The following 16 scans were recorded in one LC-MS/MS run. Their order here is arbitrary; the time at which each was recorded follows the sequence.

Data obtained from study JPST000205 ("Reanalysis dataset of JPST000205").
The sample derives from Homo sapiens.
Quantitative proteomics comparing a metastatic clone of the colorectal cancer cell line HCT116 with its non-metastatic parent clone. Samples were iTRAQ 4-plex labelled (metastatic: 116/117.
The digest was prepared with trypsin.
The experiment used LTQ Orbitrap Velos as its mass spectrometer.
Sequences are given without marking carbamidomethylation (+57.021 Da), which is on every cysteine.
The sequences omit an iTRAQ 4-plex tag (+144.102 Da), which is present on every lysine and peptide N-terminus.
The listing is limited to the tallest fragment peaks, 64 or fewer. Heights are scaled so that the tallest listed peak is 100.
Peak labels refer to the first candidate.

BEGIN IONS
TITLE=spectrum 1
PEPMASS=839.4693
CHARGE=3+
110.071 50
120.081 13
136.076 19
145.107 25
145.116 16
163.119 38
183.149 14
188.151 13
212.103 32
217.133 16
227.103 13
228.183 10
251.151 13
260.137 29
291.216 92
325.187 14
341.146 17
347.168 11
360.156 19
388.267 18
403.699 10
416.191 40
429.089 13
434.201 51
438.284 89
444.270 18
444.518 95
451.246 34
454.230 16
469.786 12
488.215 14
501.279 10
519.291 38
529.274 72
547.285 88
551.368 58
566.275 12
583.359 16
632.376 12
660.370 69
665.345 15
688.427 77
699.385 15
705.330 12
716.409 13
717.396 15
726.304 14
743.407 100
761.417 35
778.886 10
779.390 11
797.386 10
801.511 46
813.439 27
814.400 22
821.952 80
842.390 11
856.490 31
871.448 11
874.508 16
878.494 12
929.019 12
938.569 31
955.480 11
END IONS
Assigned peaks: y1 +K at 291.216, y2 +F at 438.284, y3 +L at 551.368, y4 +H at 688.427, y5 +L at 801.511, y6 +H at 938.569, y6^2+ at 469.786, y10^2+ at 716.409, y12^2+ +PN at 821.952, y13^2+ +L at 878.494, y14^2+ +T at 929.019, b1 +D at 260.137, b2 +S at 347.168, b3 +S at 434.201, b4 +L at 547.285, b5 +L at 660.370, b6 +T at 761.417, b7 +L at 874.508, y12-NH3^2+ at 813.439, b3-H2O at 416.191, b4-H2O at 529.274, b6-H2O at 743.407, b7-H2O at 856.490, a4 at 519.291, a5 at 632.376, internal-PN at 212.103, internal-HL at 251.151, internal-LPN at 325.187, internal-PNIE at 454.230, internal-PNIENH at 705.330, imm. H at 110.071, imm. F at 120.081
Best hit: DSSLLTLPNIENHHLHLFK
ID confidence: high, 99%
Retention time: 90.1 min

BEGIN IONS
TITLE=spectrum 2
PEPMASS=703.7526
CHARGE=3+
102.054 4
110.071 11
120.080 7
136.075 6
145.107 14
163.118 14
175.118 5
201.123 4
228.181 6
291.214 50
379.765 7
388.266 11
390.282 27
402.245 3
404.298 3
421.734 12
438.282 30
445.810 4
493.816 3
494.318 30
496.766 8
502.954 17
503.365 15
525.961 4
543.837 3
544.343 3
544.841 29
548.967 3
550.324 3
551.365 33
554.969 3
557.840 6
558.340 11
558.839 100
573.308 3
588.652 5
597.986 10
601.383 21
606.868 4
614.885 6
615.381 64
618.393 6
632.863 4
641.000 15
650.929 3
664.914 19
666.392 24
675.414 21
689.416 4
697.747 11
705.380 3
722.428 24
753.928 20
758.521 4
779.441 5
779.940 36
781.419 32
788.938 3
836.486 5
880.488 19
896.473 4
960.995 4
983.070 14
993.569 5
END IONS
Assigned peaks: y1 +K at 291.214, y2 +F at 438.282, y3 +L at 551.365, y4 +D at 666.392, y5 +D at 781.419, y6 +V at 880.488, y7 +L at 993.569, b5^2+ at 494.318, b6^2+ +E at 558.839, b7^2+ +L at 615.381, b8^2+ +V at 664.914, b9^2+ +D at 722.428, b10^2+ +D at 779.940, b11^2+ +L at 836.486, b3-H2O at 758.521, b3-H2O^2+ at 379.765, b6-NH3^2+ at 550.324, b7-NH3^2+ at 606.868, parent-H2O^3+ at 697.747, imm. E at 102.054, imm. F at 120.080, intact tag at 145.107
Best hit: KKSPNELVDDLFK
ID confidence: high, 99%
Retention time: 73.3 min

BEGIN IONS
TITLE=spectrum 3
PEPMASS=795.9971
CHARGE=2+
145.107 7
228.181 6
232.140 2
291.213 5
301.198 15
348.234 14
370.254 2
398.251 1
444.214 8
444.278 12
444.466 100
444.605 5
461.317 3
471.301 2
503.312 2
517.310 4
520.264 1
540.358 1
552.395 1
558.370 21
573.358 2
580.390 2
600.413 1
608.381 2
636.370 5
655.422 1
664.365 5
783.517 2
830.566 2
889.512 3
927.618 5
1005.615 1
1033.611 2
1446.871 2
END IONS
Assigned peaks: y1 +K at 291.213, y2 +G at 348.234, y3 +I at 461.317, y4 +P at 558.370, y5 +K at 830.566, y6 +P at 927.618, y7^2+ +K at 600.413, b1 +S at 232.140, b3 +CK at 664.365, b5 +PK at 1033.611, b5^2+ at 517.310, y4-H2O at 540.358, a3 at 636.370, a5 at 1005.615, internal-PKPI at 580.390, intact tag at 145.107
Best hit: SCKPKPIGK
ID confidence: high, 99%
Retention time: 9.2 min

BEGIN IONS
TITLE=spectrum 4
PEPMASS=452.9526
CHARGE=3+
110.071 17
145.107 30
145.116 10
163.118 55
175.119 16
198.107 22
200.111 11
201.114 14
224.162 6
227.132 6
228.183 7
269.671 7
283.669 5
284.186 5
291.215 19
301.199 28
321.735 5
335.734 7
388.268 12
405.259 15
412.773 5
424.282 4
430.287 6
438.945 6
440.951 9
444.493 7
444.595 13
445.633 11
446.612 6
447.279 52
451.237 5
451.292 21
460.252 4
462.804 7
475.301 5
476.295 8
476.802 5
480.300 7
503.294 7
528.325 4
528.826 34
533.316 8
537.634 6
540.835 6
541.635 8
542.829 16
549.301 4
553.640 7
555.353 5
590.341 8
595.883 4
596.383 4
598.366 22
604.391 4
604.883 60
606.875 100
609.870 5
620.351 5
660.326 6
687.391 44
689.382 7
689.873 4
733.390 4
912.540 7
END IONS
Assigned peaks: y1 +K at 291.215, y3 +GG at 405.259, y4 +A at 476.295, y5 +G at 533.316, y6 +G at 590.341, y7 +P at 687.391, y8^2+ +K at 480.300, y9^2+ +P at 528.826, b3^2+ +RPK at 335.734, b5^2+ +PG at 412.773, b7^2+ +GA at 476.802, parent-NH3^3+ at 447.279
Best hit: RPKPGGAGGK
ID confidence: high, 99%
Retention time: 5.5 min

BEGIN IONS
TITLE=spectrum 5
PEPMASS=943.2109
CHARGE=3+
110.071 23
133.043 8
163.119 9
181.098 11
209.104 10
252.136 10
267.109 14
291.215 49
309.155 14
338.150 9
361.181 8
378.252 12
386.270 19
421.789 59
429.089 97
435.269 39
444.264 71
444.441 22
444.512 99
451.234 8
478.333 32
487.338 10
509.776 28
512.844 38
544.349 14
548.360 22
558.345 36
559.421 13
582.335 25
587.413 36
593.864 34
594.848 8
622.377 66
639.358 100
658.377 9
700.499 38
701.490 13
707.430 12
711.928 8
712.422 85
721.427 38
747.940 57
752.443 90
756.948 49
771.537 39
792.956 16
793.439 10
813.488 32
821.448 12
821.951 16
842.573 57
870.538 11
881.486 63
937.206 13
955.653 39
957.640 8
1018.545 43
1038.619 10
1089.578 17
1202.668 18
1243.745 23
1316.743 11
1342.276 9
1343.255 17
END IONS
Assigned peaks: y1 +K at 291.215, y2 +S at 378.252, y3 +G at 435.269, y4 +F at 582.335, y5 +G at 639.358, y6 +I at 752.443, y7 +E at 881.486, y8 +H at 1018.545, y8^2+ at 509.776, y9 +A at 1089.578, y10 +L at 1202.668, y11^2+ +L at 658.377, y14^2+ +PTA at 792.956, b3 +KGL at 587.413, b4 +I at 700.499, b5 +A at 771.537, b5^2+ at 386.270, b6 +A at 842.573, b6^2+ at 421.789, b7 +I at 955.653, b7^2+ at 478.333, b8^2+ +C at 558.345, b9^2+ +A at 593.864, b10 +G at 1243.745, b10^2+ at 622.377, b12^2+ +PT at 721.427, b13^2+ +A at 756.948, b14^2+ +L at 813.488, b12-H2O^2+ at 712.422, b13-H2O^2+ at 747.940, a3 at 559.421, parent-H2O^3+ at 937.206, internal-AH at 209.104, internal-HE at 267.109, internal-LAHE at 451.234, imm. H at 110.071, imm. C(cam) at 133.043
Best hit: KGLIAAICAGPTALLAHEIGFGSK
ID confidence: high, 99%
Retention time: 115.8 min

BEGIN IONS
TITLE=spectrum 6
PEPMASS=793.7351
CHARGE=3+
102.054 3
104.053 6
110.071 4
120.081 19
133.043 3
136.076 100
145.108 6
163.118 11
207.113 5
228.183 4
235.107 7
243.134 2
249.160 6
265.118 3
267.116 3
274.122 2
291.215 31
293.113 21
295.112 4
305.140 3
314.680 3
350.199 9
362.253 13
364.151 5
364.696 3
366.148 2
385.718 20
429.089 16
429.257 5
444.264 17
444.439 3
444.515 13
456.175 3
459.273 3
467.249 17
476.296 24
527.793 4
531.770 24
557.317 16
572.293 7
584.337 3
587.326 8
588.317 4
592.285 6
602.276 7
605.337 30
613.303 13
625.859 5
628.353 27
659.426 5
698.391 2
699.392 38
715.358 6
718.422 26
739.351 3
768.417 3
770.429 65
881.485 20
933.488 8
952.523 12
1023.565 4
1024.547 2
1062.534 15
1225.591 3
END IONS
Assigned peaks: y1 +K at 291.215, y2 +A at 362.253, y3 +N at 476.296, y4 +E at 605.337, y5 +I at 718.422, y6 +Y at 881.485, y7 +A at 952.523, y8 +A at 1023.565, b3 +VNA at 429.257, b4 +Q at 557.317, b5 +A at 628.353, b6 +A at 699.392, b7 +A at 770.429, b8 +Y at 933.488, b9 +E at 1062.534, b10 +Y at 1225.591, y3-NH3 at 459.273, y4-H2O at 587.326, y4-NH3 at 588.317, internal-AY-CO at 207.113, internal-AY at 235.107, internal-IE at 243.134, internal-YE-CO at 265.118, internal-YM-CO at 267.116, internal-MAA at 274.122, internal-YE at 293.113, internal-YM at 295.112, internal-AYE at 364.151, internal-YMA at 366.148, internal-YEY at 456.175, imm. E at 102.054, imm. M at 104.053, imm. Y at 136.076, intact tag at 145.108
Best hit: VNAQAAAYEYMAAYIENAK
ID confidence: high, 99%
Retention time: 114.7 min

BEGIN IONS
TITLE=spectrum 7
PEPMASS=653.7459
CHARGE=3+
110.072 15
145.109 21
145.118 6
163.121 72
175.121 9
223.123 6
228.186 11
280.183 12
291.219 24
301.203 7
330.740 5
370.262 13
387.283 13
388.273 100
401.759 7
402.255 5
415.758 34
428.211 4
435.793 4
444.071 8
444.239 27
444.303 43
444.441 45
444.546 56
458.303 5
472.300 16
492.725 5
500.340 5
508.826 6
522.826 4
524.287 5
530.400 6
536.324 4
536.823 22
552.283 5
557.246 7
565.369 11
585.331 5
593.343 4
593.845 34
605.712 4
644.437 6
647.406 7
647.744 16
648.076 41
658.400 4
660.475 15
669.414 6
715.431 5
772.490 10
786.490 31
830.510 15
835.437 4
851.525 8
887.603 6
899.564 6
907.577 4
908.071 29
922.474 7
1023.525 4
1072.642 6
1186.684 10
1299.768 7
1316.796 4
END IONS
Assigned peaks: y1 +K at 291.219, y2 +P at 388.273, y3 +K at 660.475, y3^2+ at 330.740, y4^2+ +I at 387.283, y5 +N at 887.603, y5^2+ at 444.303, y6^2+ +E at 508.826, y7^2+ +L at 565.369, y9^2+ +GE at 658.400, y10^2+ +N at 715.431, y11^2+ +K at 851.525, b2 +LK at 530.400, b3 +N at 644.437, b5 +GE at 830.510, b5^2+ at 415.758, b6^2+ +L at 472.300, b7 +E at 1072.642, b7^2+ at 536.823, b8 +N at 1186.684, b8^2+ at 593.845, b9 +I at 1299.768, b10^2+ +K at 786.490, y2-H2O at 370.262, y5-NH3^2+ at 435.793, b8-NH3^2+ at 585.331, parent-H2O^3+ at 647.744, parent-NH3^3+ at 648.076, internal-NIK at 500.340
Best hit: LKNGELENIKPK
ID confidence: fairly high, 90%
Retention time: 39.6 min

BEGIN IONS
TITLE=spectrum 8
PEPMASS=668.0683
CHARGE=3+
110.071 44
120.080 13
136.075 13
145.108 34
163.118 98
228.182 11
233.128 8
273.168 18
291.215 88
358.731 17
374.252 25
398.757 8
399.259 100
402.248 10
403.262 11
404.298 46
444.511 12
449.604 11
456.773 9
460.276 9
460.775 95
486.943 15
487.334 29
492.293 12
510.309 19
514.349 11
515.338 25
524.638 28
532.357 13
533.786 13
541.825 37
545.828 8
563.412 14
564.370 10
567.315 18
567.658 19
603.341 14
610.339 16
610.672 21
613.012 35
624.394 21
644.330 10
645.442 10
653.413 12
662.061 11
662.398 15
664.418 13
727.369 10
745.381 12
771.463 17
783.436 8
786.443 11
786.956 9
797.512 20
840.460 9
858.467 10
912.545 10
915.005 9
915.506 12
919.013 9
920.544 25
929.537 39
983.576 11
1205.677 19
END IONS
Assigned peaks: y1 +K at 291.215, y2 +K at 563.412, y4 +SF at 797.512, y4^2+ at 399.259, y5 +D at 912.545, y5^2+ at 456.773, y6 +A at 983.576, y6^2+ at 492.293, y7^2+ +V at 541.825, b2 +FK at 564.370, b4^2+ +LQ at 403.262, b5 +D at 920.544, b5^2+ at 460.775, b6^2+ +V at 510.309, b7^2+ +A at 545.828, b8 +D at 1205.677, b8^2+ at 603.341, parent-H2O^3+ at 662.061, internal-KLQ at 514.349, imm. F at 120.080, intact tag at 145.108, parent-H2O^3+ isotope at 662.398
Best hit: FKLQDVADSFKK
ID confidence: high, 99%
Retention time: 70.5 min

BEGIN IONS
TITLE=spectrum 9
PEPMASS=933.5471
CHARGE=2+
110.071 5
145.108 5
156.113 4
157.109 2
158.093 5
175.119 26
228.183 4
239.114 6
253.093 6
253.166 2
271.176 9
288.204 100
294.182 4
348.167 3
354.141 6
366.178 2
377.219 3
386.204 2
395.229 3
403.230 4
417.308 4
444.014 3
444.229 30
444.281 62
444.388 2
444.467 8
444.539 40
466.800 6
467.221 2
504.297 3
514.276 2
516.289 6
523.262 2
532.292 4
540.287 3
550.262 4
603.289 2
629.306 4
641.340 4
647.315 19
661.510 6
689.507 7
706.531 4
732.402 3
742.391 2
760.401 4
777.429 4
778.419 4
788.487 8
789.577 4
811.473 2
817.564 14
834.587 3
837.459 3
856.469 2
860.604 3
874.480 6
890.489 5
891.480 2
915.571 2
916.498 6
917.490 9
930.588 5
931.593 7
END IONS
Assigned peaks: y1 +R at 175.119, y2 +L at 288.204, y3 +D at 403.230, y4 +H at 540.287, y5 +T at 641.340, y7 +PV at 837.459, b1 +K at 417.308, b2 +K at 689.507, b3 +Q at 817.564, y1-H2O at 157.109, y1-NH3 at 158.093, y2-NH3 at 271.176, y3-NH3 at 386.204, y4-NH3 at 523.262, y8-H2O at 916.498, y8-NH3 at 917.490, b4-NH3 at 915.571, a2 at 661.510, a3 at 789.577, internal-TH at 239.114, internal-HD at 253.093, internal-PPV at 294.182, internal-THD at 354.141, internal-HDL at 366.178, internal-PPVT at 395.229, internal-KQD at 516.289, internal-PPVTH at 532.292, internal-PVTHD at 550.262, internal-PPVTHD at 647.315, imm. H at 110.071, intact tag at 145.108
Best hit: KKQDPPVTHDLR
ID confidence: high, 99%
Retention time: 11.0 min

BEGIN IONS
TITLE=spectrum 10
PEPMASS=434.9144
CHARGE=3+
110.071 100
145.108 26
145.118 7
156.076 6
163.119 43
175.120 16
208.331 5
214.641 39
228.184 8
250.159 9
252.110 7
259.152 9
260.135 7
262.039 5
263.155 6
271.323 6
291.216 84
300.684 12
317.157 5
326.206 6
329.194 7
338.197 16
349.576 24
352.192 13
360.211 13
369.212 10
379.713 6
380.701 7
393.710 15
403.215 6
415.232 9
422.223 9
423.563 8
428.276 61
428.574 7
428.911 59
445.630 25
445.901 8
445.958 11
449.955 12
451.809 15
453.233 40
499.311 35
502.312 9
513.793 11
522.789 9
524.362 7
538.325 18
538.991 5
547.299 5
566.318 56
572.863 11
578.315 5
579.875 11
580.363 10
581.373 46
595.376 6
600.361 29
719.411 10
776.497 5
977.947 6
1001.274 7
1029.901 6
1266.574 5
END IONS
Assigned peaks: y1 +K at 291.216, y2 +H at 428.276, y2^2+ at 214.641, y3 +A at 499.311, y3^2+ at 250.159, y4 +T at 600.361, y4^2+ at 300.684, y5^2+ +H at 369.212, b1 +N at 259.152, b3 +HG at 453.233, b4 +I at 566.318, b5^2+ +H at 352.192, y5-H2O at 719.411, y5-H2O^2+ at 360.211, y8-H2O^2+ at 513.793, b6-H2O^2+ at 393.710, a4 at 538.325, parent-H2O^3+ at 428.911, imm. H at 110.071
Best hit: NHGIHTAHK
ID confidence: high, 99%
Retention time: 5.4 min

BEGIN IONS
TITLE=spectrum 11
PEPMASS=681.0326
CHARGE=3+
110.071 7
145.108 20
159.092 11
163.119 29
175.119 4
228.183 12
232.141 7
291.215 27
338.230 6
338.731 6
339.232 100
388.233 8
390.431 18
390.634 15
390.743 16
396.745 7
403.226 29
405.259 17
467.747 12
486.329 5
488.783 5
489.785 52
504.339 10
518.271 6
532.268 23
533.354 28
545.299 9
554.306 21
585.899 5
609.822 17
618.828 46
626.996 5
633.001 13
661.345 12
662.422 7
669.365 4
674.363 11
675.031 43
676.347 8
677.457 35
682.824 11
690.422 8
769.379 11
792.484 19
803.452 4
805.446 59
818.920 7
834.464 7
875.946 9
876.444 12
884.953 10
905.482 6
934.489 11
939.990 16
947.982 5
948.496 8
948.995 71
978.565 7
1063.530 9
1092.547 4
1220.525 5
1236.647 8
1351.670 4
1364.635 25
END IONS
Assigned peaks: y1 +K at 291.215, y2 +N at 405.259, y3 +K at 677.457, y3^2+ at 339.232, y4 +D at 792.484, y4^2+ at 396.745, y5 +W at 978.565, y5^2+ at 489.785, y6^2+ +E at 554.306, y7 +E at 1236.647, y7^2+ at 618.828, y8 +D at 1351.670, y8^2+ at 676.347, y9^2+ +W at 769.379, y10^2+ +K at 905.482, b1 +S at 232.141, b2 +K at 504.339, b3 +W at 690.422, b4 +D at 805.446, b4^2+ at 403.226, b5 +E at 934.489, b5^2+ at 467.747, b6 +E at 1063.530, b6^2+ at 532.268, b8 +WD at 1364.635, b8^2+ at 682.824, b9^2+ +K at 818.920, b10^2+ +N at 875.946, y2-NH3 at 388.233, y6-H2O^2+ at 545.299, y7-H2O^2+ at 609.822, b2-H2O at 486.329, a3 at 662.422, parent-H2O^3+ at 675.031, imm. W at 159.092, intact tag at 145.108, b10^2+ isotope at 876.444
Best hit: SKWDEEWDKNK
ID confidence: high, 99%
Retention time: 40.9 min

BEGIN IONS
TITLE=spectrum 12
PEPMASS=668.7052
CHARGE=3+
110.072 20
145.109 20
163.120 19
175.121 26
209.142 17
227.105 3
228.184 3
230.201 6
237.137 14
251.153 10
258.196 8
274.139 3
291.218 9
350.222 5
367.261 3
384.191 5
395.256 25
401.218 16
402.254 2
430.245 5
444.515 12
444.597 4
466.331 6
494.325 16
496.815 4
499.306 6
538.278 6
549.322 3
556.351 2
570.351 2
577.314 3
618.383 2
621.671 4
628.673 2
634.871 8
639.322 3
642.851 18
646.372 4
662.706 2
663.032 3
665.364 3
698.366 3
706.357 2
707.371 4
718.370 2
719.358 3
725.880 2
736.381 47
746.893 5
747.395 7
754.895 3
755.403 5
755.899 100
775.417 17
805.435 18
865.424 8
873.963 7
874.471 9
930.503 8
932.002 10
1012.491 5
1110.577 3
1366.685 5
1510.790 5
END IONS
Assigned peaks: y1 +R at 175.121, y3 +PE at 401.218, y4 +H at 538.278, y5 +T at 639.322, y6 +P at 736.381, y7 +E at 865.424, y8 +F at 1012.491, y9^2+ +K at 642.851, y10^2+ +E at 707.371, y11 +P at 1510.790, y11^2+ at 755.899, y12^2+ +V at 805.435, y13^2+ +H at 873.963, b1 +L at 258.196, b2 +H at 395.256, b3 +V at 494.325, b6^2+ +PEK at 496.815, b7^2+ +F at 570.351, b8^2+ +E at 634.871, y3-NH3 at 384.191, y6-H2O at 718.370, y6-NH3 at 719.358, y10-H2O^2+ at 698.366, y11-H2O^2+ at 746.893, a1 at 230.201, a2 at 367.261, a3 at 466.331, parent-H2O^3+ at 662.706, parent-NH3^3+ at 663.032, internal-HV-CO at 209.142, internal-PE at 227.105, internal-HV at 237.137, internal-PEK at 499.306, internal-EKF at 549.322, internal-PEKF at 646.372, internal-PEKFE at 775.417, imm. H at 110.072, intact tag at 145.109, y11-H2O^2+ isotope at 747.395, y13^2+ isotope at 874.471
Best hit: LHVPEKFEPTHPER
ID confidence: high, 99%
Retention time: 44.3 min

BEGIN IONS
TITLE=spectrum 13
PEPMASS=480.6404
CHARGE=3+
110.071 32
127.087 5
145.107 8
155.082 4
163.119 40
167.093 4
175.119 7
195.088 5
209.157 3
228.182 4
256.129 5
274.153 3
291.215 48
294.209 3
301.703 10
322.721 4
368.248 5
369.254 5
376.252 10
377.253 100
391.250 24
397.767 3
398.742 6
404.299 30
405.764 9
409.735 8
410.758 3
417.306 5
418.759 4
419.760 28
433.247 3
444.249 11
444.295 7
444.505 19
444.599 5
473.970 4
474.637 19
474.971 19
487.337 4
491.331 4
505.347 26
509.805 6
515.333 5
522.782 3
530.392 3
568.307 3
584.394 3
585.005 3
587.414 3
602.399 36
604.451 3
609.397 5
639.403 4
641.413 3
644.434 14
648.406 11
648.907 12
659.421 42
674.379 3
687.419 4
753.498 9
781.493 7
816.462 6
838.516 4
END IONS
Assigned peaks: y1 +K at 291.215, y2 +L at 404.299, y3 +T at 505.347, y4 +P at 602.399, y4^2+ at 301.703, y5 +G at 659.421, y6^2+ +H at 398.742, b1 +K at 417.306, b1^2+ at 209.157, b2 +I at 530.392, b3 +G at 587.414, b3^2+ at 294.209, b4 +G at 644.434, b4^2+ at 322.721, b5 +H at 781.493, b5^2+ at 391.250, b6 +G at 838.516, b6^2+ at 419.760, y3-H2O at 487.337, y4-H2O at 584.394, y5-H2O at 641.413, b6-H2O^2+ at 410.758, b8-H2O^2+ at 509.805, a5 at 753.498, parent-H2O^3+ at 474.637, internal-GP-CO at 127.087, internal-GP at 155.082, internal-GH-CO at 167.093, internal-GH at 195.088, internal-GPT at 256.129, imm. H at 110.071, parent-H2O^3+ isotope at 474.971
Best hit: KIGGHGPTLK
ID confidence: high, 99%
Retention time: 18.2 min

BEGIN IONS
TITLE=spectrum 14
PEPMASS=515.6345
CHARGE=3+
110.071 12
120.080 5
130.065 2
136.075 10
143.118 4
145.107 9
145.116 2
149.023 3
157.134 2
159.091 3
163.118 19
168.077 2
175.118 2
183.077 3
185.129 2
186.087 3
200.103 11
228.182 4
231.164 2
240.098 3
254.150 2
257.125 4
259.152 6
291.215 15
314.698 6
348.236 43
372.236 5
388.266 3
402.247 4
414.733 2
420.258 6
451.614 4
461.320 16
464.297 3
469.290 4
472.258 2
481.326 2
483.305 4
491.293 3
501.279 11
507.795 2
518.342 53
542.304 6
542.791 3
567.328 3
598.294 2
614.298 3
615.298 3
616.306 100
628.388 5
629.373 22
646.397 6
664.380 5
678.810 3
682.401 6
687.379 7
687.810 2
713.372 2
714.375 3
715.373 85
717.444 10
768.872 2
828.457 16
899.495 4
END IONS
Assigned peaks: y1 +K at 291.215, y2 +G at 348.236, y3 +I at 461.320, y3^2+ at 231.164, y4 +G at 518.342, y5 +Q at 646.397, y6 +A at 717.444, b1 +N at 259.152, b2 +I at 372.236, b3 +E at 501.279, b4 +D at 616.306, b5 +V at 715.373, b6 +I at 828.457, b7 +A at 899.495, y5-NH3 at 629.373, b4-H2O at 598.294, a5 at 687.379, internal-IA-CO at 157.134, internal-IA at 185.129, internal-QG at 186.087, internal-AQ at 200.103, internal-AQG at 257.125
Best hit: NIEDVIAQGIGK
ID confidence: high, 99%
Retention time: 88.5 min

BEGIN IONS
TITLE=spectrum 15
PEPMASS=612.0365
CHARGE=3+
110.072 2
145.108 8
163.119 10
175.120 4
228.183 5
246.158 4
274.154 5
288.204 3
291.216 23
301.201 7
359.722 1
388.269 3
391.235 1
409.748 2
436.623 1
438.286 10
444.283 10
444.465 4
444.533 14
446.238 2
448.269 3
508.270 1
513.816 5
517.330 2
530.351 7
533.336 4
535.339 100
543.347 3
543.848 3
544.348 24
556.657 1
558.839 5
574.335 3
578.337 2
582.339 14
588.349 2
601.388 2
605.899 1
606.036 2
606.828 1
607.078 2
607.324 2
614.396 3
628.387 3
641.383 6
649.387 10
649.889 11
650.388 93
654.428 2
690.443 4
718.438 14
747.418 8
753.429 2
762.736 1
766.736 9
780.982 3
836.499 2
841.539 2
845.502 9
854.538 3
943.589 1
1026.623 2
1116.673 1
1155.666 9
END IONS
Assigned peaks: y1 +K at 291.216, y2 +F at 438.286, y3 +P at 535.339, y5 +PD at 747.418, y7 +PK at 1116.673, y7^2+ at 558.839, y10^2+ +TAK at 780.982, b1 +E at 274.154, b3 +TA at 446.238, b4 +K at 718.438, b4^2+ at 359.722, b6^2+ +PK at 544.348, b8^2+ +PD at 650.388, y3-H2O at 517.330, b8-H2O^2+ at 641.383, a1 at 246.158, a4 at 690.443, parent-H2O^3+ at 606.036, internal-PKPD at 582.339, intact tag at 145.108
Best hit: ETAKPKPDPFK
ID confidence: high, 99%
Retention time: 26.5 min

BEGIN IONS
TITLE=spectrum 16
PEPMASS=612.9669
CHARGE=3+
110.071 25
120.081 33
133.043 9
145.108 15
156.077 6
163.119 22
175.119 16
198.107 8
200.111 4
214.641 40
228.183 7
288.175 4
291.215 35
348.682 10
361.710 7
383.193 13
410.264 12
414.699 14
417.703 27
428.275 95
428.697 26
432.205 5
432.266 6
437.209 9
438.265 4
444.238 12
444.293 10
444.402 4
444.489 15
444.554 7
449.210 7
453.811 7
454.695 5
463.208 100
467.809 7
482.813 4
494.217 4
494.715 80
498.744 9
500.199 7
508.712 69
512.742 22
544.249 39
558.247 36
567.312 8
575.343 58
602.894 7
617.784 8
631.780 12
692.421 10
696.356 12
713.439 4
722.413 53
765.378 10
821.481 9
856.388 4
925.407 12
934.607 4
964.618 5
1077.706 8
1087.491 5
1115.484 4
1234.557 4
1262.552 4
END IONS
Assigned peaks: y1 +K at 291.215, y2 +H at 428.275, y2^2+ at 214.641, y3 +F at 575.343, y3^2+ at 288.175, y4 +F at 722.413, y4^2+ at 361.710, y5 +V at 821.481, b2 +RH at 438.265, b3 +E at 567.312, b4 +E at 696.356, b4^2+ at 348.682, b5 +C at 856.388, b5^2+ at 428.697, b6^2+ +C at 508.712, b7 +V at 1115.484, b7^2+ at 558.247, b8 +F at 1262.552, b8^2+ at 631.780, y2-H2O at 410.264, b6-NH3^2+ at 500.199, a7 at 1087.491, a8 at 1234.557, internal-FFH at 432.205, imm. H at 110.071, imm. F at 120.081, imm. C(cam) at 133.043, intact tag at 145.108
Best hit: RHEECCVFFHK
ID confidence: high, 99%
Retention time: 30.9 min